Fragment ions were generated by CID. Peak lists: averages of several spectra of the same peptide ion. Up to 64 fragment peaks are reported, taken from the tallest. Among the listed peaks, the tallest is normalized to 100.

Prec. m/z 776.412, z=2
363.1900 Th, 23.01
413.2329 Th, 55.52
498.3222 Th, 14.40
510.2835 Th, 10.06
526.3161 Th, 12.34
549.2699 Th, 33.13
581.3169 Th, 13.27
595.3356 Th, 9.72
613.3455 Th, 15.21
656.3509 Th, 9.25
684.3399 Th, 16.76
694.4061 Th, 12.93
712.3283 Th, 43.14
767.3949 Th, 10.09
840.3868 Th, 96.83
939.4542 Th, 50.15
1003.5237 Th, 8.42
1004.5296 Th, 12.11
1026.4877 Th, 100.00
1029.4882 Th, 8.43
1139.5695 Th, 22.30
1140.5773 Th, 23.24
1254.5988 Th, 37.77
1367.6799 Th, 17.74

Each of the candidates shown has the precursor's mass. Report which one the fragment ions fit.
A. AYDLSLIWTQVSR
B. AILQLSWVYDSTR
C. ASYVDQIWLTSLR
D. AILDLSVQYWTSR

The answer is D.

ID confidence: confident
Matched peaks: 363.1900 is y3+, 413.2329 is b4+, 498.3222 is a5+, 526.3161 is b5+, 549.2699 is y4+, 595.3356 is b6-H2O+, 613.3455 is b6+, 684.3399 is y11++, 694.4061 is b7-H2O+, 712.3283 is y5+, 767.3949 is precursor-H2O++, 840.3868 is y6+, 939.4542 is y7+, 1003.5237 is b9+, 1026.4877 is y8+, 1139.5695 is y9+, 1140.5773 is y9+ isotope, 1254.5988 is y10+, 1367.6799 is y11+